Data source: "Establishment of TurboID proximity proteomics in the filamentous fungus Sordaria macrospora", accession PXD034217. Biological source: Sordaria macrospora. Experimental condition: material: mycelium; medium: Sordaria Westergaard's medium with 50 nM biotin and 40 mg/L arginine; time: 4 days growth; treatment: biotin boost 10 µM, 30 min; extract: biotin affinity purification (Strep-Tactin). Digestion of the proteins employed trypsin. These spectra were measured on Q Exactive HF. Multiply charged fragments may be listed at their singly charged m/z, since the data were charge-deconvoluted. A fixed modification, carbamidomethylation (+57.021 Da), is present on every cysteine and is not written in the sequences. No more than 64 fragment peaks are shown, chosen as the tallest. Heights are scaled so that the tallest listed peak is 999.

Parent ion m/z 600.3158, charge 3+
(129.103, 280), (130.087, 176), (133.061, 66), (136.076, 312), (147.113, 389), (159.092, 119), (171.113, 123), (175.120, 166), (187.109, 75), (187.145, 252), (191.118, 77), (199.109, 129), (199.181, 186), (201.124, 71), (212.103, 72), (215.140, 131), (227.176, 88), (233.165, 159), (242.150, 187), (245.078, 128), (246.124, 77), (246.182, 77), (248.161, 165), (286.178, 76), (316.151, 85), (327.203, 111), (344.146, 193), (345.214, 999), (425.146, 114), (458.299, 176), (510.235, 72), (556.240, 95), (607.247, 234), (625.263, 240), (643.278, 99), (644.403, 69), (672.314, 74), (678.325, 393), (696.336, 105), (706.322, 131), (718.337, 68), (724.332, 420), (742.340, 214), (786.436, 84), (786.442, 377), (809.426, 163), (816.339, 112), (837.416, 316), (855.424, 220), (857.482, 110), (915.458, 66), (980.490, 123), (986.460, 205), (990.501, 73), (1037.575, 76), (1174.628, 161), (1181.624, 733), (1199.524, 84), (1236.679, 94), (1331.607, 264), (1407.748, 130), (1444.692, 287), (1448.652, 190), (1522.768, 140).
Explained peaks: 147.11 = y(1)+ | 246.18 = y(2)+ | 1331.61 = y(11)+ | 1444.69 = y(12)+ | 242.15 = b(3)+ | 129.10 = y(1)-H2O+ | 130.09 = y(1)-NH3+
Potential peptides:
  GAILLNDTMDHCVLVK [very likely, 90%]
PTMs: only the fixed ones
Formula: C77H131N21O24S2
Monoisotopic mass: 1797.9117 Da
Intensity explained: 14%
Bond coverage: 5 of 15
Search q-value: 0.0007
Source protein: Nudix hydrolase domain-containing protein (SMACR_02163, A0A8S8ZYF5)
Residues: 101-116
Species: Sordaria macrospora
Stretches of unproven order: G1-I3, N6-L14